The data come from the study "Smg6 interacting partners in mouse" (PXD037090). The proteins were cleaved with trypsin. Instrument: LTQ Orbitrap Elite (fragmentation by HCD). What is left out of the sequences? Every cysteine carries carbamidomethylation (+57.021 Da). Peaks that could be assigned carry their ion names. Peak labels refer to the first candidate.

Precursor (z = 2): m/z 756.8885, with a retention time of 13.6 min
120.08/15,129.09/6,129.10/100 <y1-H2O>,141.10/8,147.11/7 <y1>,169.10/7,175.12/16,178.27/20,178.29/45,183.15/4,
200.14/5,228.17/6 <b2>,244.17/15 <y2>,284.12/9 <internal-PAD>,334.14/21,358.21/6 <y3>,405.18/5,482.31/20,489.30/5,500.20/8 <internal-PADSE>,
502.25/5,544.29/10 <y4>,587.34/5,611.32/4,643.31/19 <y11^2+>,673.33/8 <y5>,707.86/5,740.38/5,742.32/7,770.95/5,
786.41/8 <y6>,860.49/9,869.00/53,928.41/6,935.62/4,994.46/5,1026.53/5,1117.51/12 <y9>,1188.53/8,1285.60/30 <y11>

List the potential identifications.
VKPADSEIEWNPK
ID confidence: very high, 99%
Other possibilities: none found

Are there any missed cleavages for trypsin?
Missed sites: 0.

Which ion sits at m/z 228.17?
The ion b2 accounts for m/z 228.17: the first 2 residues (VK), charge 1+.

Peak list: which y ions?
y1, y2, y3, y4, y5, y6, y9 and y11.

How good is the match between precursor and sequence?
The computed m/z is 756.8883; the error is therefore +0.3 ppm.